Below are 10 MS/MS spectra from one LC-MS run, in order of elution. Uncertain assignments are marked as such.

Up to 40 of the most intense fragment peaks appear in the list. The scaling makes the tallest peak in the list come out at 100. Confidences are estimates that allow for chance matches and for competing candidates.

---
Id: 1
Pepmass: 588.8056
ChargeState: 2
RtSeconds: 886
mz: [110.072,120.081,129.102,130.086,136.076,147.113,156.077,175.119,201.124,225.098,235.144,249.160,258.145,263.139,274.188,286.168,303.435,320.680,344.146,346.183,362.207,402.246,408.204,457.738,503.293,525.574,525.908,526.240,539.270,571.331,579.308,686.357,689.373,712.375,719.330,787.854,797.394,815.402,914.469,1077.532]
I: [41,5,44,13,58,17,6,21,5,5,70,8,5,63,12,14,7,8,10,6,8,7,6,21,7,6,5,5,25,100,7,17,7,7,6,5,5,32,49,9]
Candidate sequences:
1. VYVEDPKGNR: secure
PTMs: none | Calculated mass: 1175.5935 Da | Observed mass: 1175.597 Da | Peptide ends: one end was not made by the enzyme | Order not shown by the fragments: P6-K7, G8-N9
What each peak is: {"y1": 175.119, "y3": 346.183, "y5": 571.331, "y5^2": 286.168, "y6": 686.357, "y7": 815.402, "y7^2": 408.204, "y8": 914.469, "y8^2": 457.738, "y9": 1077.532, "y9^2": 539.270, "b2": 263.139, "b3": 362.207, "y7-H2O": 797.394, "a2": 235.144, "int(VED)": 344.146, "immonium Y": 136.076}

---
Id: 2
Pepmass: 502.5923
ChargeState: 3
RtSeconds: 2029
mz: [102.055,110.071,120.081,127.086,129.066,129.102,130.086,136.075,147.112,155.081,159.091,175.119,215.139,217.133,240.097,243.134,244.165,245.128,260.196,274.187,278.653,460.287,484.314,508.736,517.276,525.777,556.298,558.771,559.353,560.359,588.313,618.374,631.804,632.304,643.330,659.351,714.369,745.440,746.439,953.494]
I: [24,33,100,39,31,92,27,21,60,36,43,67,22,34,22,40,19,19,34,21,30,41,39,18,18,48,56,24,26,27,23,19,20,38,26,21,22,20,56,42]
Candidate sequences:
1. FGPPGPPAAASPFHR: probable
PTMs: none | Calculated mass: 1504.7575 Da | Observed mass: 1504.755 Da | Peptide ends: one end was not made by the enzyme | Order not shown by the fragments: F1-G5, P7-A9, P12-H14
What each peak is: {"y1": 175.119, "y4": 556.298, "y4^2": 278.653, "y5": 643.330, "y6": 714.369, "y9": 953.494, "y10^2": 525.777, "int(PPGPPA)": 517.276, "immonium H": 110.071, "immonium F": 120.081}

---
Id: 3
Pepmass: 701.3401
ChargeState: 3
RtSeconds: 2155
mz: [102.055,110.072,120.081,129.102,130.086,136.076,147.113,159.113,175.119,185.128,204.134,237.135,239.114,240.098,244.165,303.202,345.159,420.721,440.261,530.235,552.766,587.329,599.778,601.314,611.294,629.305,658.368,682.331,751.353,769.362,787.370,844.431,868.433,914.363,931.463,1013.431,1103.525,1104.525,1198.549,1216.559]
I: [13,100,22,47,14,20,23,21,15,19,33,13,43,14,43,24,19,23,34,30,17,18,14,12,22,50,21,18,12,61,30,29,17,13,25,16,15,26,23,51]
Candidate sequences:
1. HTFSGVASVE[Dehydrated]SSSGEAFHVGK: outside chance
2. HTFSGVASVESS[Dehydrated]SGEAFHVGK: outside chance
3. HTFSGVASVES[Dehydrated]SSGEAFHVGK: outside chance
These differ only in where the modification sits.
Observed mass: 2100.998 Da
What each peak is under the best match: {"y1": 147.113, "y2": 204.134, "y3": 303.202, "y4": 440.261, "y5": 587.329, "y6": 658.368, "y8": 844.431, "y9": 931.463, "y12": 1216.559, "b2": 239.114, "b5": 530.235, "b6": 629.305, "b8": 787.370, "y1-H2O": 129.102, "y1-NH3": 130.086, "y12-H2O": 1198.549, "y12-H2O^2": 599.778, "b6-H2O": 611.294, "b7-H2O": 682.331, "b8-H2O": 769.362, "b9-H2O": 868.433, "int(HV)": 237.135, "immonium E": 102.055, "immonium H": 110.072, "immonium F": 120.081}

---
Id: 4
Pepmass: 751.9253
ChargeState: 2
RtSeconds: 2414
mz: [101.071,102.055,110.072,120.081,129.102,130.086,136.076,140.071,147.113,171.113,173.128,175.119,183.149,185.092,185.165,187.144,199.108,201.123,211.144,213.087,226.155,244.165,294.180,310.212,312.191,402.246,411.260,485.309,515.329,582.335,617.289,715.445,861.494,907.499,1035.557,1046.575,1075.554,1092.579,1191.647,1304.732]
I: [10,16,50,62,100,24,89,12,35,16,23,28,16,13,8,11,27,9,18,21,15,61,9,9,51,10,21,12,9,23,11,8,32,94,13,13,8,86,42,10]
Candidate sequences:
1. TPIVGQPS[Formyl]IPGGPVR: probable
PTMs: formylation on S8 | Calculated mass: 1501.8253 Da | Observed mass: 1501.836 Da | Order not shown by the fragments: T1-P2, P7-I9, P10-V14
What each peak is: {"y1": 175.119, "y6": 582.335, "y9": 907.499, "y10": 1035.557, "y11": 1092.579, "y12": 1191.647, "y13": 1304.732, "b2": 199.108, "b3": 312.191, "b4": 411.260, "y11-NH3": 1075.554, "b3-H2O": 294.180, "a2": 171.113, "int(PIV)": 310.212, "immonium Q": 101.071}

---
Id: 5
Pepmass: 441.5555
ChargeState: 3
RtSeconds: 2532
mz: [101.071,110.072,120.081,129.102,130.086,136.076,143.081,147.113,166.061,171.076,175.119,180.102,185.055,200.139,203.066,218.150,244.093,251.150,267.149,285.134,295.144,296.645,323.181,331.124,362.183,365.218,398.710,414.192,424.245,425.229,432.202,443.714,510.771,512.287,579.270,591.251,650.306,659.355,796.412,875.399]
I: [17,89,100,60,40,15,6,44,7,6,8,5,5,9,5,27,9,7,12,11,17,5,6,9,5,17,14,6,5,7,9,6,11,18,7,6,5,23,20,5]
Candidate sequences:
1. T[Dehydrated]SDQIHFFFAK: uncertain
2. TS[Dehydrated]DQIHFFFAK: outside chance
3. TSD[Dehydrated]QIHFFFAK: outside chance
These differ only in where the modification sits.
Observed mass: 1321.645 Da
What each peak is under the best match: {"y1": 147.113, "y2": 218.150, "y3": 365.218, "y4": 512.287, "y5": 659.355, "y6": 796.412, "y6^2": 398.710, "b2": 171.076, "y1-H2O": 129.102, "y1-NH3": 130.086, "y2-H2O": 200.139, "y8-NH3^2": 510.771, "a2": 143.081, "int(SD-H2O)": 185.055, "int(SD)": 203.066, "int(DQ)": 244.093, "int(IH)": 251.150, "int(FF-CO)": 267.149, "int(HF)": 285.134, "int(FF)": 295.144, "int(SDQ)": 331.124, "int(HFF)": 432.202, "int(HFFF)": 579.270, "immonium Q": 101.071, "immonium H": 110.072, "immonium F": 120.081}

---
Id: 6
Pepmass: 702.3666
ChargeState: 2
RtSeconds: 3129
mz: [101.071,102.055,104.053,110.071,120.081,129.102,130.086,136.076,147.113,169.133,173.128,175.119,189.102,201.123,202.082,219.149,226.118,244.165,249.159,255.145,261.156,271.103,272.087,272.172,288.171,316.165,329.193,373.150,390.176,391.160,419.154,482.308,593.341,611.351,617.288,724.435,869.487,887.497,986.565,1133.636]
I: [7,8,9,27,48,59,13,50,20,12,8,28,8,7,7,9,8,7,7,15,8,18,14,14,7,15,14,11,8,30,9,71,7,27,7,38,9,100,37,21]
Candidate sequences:
1. SNS[Dehydrated]FVYLEPLPR: probable
2. S[Dehydrated]NSFVYLEPLPR: outside chance
These differ only in where the modification sits.
PTMs: dehydration on S3 | Calculated mass: 1402.7245 Da | Observed mass: 1402.719 Da | Order not shown by the fragments: S1-N2, P9-L10
What each peak is under the best match: {"y1": 175.119, "y2": 272.172, "y4": 482.308, "y5": 611.351, "y6": 724.435, "y7": 887.497, "y8": 986.565, "y9": 1133.636, "b2": 202.082, "b3": 271.103, "y2-NH3": 255.145, "y5-H2O": 593.341, "y7-H2O": 869.487, "int(S[Dehydrated]FV)": 316.165, "immonium E": 102.055, "immonium F": 120.081, "immonium Y": 136.076}

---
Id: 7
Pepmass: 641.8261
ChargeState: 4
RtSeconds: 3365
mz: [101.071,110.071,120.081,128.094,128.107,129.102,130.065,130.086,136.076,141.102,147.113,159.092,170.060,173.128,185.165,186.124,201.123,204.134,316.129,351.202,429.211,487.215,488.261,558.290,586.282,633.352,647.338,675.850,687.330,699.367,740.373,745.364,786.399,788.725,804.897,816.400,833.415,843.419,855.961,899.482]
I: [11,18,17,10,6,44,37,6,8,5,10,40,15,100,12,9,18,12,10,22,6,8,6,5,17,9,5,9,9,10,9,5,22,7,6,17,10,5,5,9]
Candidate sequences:
1. TVGGKEDVIWELLNH[Carbamidomethyl]AQEHFGK: uncertain
2. TVGGKEDVIWE[Carbamidomethyl]LLNHAQEHFGK: outside chance
These differ only in where the modification sits.
Observed mass: 2563.275 Da
What each peak is under the best match: {"y1": 147.113, "y2": 204.134, "y3": 351.202, "y4": 488.261, "y6": 745.364, "y7": 816.400, "y11^2": 675.850, "y12^2": 740.373, "y13^2": 833.415, "y20^3": 788.725, "b2": 201.123, "b7": 687.330, "b8": 786.399, "b9": 899.482, "y1-H2O": 129.102, "y1-NH3": 130.086, "y2-H2O": 186.124, "a2": 173.128, "int(WE)": 316.129, "int(IWE)": 429.211, "immonium Q": 101.071, "immonium H": 110.071, "immonium F": 120.081, "immonium W": 159.092}

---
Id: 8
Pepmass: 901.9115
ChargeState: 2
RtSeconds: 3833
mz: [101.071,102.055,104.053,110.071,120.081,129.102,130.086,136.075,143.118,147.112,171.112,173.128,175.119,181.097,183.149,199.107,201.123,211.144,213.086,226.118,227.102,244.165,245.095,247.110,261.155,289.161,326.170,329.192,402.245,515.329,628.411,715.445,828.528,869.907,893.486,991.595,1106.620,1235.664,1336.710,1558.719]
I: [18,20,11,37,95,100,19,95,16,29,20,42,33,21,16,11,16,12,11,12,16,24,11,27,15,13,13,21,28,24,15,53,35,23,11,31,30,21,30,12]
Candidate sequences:
1. M[Oxidation]PC[Cysteinyl]TEDYLSLILNR: favoured
2. MP[Oxidation]C[Cysteinyl]TEDYLSLILNR: outside chance
These differ only in where the modification sits.
Observed mass: 1801.808 Da
What each peak is under the best match: {"y1": 175.119, "y2": 289.161, "y3": 402.245, "y4": 515.329, "y5": 628.411, "y6": 715.445, "y7": 828.528, "y8": 991.595, "y9": 1106.620, "y10": 1235.664, "y11": 1336.710, "y12": 1558.719, "b2": 245.095, "b2-CH4SO": 181.097, "precursor-CH4SO^2": 869.907, "int(LS-CO)": 173.128, "int(LS)": 201.123, "immonium E": 102.055, "immonium M": 104.053, "immonium Y": 136.075}

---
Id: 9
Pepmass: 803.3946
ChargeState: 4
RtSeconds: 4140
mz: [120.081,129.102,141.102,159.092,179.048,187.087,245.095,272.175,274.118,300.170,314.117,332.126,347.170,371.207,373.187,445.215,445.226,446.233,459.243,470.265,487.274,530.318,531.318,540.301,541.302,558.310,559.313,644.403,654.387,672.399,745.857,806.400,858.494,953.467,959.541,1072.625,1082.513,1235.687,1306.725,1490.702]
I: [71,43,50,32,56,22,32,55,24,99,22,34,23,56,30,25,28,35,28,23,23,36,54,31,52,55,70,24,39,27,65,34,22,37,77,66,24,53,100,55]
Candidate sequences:
1. GTEAVGSTFLEAIPM[Oxidation]SLPPDVEFNRPFLC[Carbamidomethyl]: uncertain
2. GTEAVGSTFLEAIP[Oxidation]MSLPPDVEFNRPFLC[Carbamidomethyl]: outside chance
These differ only in where the modification sits.
Observed mass: 3209.549 Da
What each peak is under the best match: {"y1": 179.048, "y6": 806.400, "y7": 953.467, "y8": 1082.513, "y12": 1490.702, "y12^2": 745.857, "immonium F": 120.081}

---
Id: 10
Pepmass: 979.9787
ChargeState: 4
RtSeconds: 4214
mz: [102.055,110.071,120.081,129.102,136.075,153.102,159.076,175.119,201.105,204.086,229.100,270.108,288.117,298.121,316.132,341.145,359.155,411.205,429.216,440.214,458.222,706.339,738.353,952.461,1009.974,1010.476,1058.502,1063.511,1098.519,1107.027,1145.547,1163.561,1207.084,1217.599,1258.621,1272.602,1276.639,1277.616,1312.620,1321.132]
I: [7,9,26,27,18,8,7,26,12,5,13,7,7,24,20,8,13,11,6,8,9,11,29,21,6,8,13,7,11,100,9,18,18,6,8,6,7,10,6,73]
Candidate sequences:
1. GTEAVGSTFLEAIPMSLPPDVEFNRPFLC[Cysteinyl]ILYDR: outside chance
Observed mass: 3915.886 Da
What each peak is: {"y1": 175.119, "y14^2": 952.461, "y15^2": 1009.974, "y16^2": 1058.502, "y17^2": 1107.027, "y17^3": 738.353, "y19^2": 1207.084, "y20^2": 1272.602, "y21^2": 1321.132, "b2": 159.076, "b3": 288.117, "b4": 359.155, "b5": 458.222, "b12": 1163.561, "b13": 1276.639, "y17-NH3^2": 1098.519, "y21-NH3^2": 1312.620, "b3-H2O": 270.108, "b4-H2O": 341.145, "b5-H2O": 440.214, "b12-H2O": 1145.547, "int(PM-CO)": 201.105, "int(PM)": 229.100, "int(PMS-H2O)": 298.121, "int(PMS)": 316.132, "int(IPMS)": 429.216, "immonium E": 102.055, "immonium F": 120.081, "immonium Y": 136.075, "y15^2 13C": 1010.476}

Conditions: Species listed for the study: Homo sapiens and Mycobacterium tuberculosis H37Rv. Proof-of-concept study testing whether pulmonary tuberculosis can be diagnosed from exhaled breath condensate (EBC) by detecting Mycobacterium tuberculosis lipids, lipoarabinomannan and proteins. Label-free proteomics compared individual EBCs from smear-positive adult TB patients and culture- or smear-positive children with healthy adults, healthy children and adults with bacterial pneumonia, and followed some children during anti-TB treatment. EBC lyophilised; 35 µg protein in 5% SDS, TCEP/chloroacetamide, S-Trap trypsin digestion; nanoLC C18 50 cm, 60 min gradient, Q Exactive HF-X DDA top12 HCD; Mascot search against human and M. tuberculosis H37Rv. Conditions of this sample: material: exhaled breath condensate; extract: total protein, trypsin digest. Proteolysis: trypsin. Measured on Q Exactive HF-X.